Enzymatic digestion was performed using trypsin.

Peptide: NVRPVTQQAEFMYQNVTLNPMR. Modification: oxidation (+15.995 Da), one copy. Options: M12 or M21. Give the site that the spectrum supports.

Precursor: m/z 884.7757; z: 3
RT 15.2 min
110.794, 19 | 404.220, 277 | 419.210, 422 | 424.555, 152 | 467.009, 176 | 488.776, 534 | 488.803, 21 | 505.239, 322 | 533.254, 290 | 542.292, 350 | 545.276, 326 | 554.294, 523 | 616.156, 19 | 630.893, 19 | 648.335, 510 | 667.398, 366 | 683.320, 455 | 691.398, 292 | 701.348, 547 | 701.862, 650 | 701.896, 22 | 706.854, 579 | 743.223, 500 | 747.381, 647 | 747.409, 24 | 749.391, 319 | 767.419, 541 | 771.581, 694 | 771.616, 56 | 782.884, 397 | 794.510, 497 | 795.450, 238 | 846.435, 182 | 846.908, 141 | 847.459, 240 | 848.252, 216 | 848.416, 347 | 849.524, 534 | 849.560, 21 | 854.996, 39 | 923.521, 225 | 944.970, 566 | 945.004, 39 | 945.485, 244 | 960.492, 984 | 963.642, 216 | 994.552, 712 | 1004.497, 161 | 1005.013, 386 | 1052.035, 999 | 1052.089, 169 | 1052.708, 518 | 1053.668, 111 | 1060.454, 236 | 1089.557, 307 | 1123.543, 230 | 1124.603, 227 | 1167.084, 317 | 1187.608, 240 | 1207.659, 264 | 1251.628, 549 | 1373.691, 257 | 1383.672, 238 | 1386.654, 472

site: M21 | peptide: NVRPVTQQAEFMYQNVTLNPM[Oxidation]R. Putting the modification on M21 matches y6 at 747.381, y8 at 960.492 and y10 at 1251.628; putting it on M12 does not.

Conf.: 99%
Ion assignments: 419.210 (y3), 488.776 (b9-18^2+), 505.239 (int. YQNV), 533.254 (y4), 554.294 (int. PVTQQ), 667.398 (b6), 683.320 (y11-17^2+), 701.348 (b12^2+), 747.381 (y6), 782.884 (b13^2+), 795.450 (b7), 846.435 (y7), 846.908 (b14^2+), 923.521 (b8), 944.970 (b16-17^2+), 960.492 (y8), 994.552 (b9), 1052.035 (b18-17^2+), 1251.628 (y10), 1383.672 (b12-18)